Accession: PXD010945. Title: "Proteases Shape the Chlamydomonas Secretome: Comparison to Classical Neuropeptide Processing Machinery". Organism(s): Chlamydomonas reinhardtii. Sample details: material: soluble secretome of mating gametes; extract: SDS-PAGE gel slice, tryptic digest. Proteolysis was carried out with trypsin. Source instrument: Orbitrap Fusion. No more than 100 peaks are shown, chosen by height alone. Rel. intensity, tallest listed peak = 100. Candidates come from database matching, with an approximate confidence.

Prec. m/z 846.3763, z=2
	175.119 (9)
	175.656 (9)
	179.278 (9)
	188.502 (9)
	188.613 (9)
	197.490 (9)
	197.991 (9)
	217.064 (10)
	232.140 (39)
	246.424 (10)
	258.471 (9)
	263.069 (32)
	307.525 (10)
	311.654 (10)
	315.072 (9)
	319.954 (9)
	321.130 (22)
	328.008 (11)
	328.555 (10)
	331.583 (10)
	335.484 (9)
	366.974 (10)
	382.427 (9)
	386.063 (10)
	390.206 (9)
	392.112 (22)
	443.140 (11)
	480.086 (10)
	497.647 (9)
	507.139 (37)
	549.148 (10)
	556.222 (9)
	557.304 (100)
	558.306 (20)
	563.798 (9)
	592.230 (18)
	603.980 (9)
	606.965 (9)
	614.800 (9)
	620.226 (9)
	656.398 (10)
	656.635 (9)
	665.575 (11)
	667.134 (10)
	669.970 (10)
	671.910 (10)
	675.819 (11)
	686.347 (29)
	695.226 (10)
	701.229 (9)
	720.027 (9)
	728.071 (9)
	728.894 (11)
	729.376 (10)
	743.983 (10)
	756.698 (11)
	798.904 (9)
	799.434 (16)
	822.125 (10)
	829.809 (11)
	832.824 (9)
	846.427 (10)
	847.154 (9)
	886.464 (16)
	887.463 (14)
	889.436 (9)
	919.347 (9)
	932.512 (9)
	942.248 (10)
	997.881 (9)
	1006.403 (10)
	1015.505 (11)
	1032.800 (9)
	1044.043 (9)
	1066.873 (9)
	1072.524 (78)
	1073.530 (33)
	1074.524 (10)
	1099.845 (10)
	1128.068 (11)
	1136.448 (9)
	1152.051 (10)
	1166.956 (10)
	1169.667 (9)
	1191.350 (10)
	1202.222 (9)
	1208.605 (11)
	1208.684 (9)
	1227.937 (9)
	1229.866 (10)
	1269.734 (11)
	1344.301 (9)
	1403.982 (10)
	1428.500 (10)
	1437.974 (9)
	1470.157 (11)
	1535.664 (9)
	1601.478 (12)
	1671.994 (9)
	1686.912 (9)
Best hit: M(+15.99)DEDIGESLEPLDGR
Conf.: 0.99
Other possibilities: n/a
Monoisotopic mass: 1690.7356 Da; Error: +1.4 ppm; Share of listed intensity explained: 40%; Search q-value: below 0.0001; Protein: 5'-nucleotidase (CHLRE_03g180450v5, A0A2K3DXP6); Residues: 359-373; Species: Chlamydomonas reinhardtii
Annotated peaks: 557.304 = y5 | 1072.524 = y10 | 232.140 = y2 | 507.139 = b4 | 1073.530 = y10 isotope | 263.069 = b2 | 686.347 = y6 | 392.112 = b3 | 558.306 = y5 isotope | 592.230 = a5 | 799.434 = y7 | 886.464 = y8 | 887.463 = y8 isotope | 443.140 = b4-CH4SO | 1015.505 = y9 | 1074.524 = y10 2nd isotope | 1006.403 = b9 | 175.119 = y1 | 556.222 = b5-CH4SO | 620.226 = b5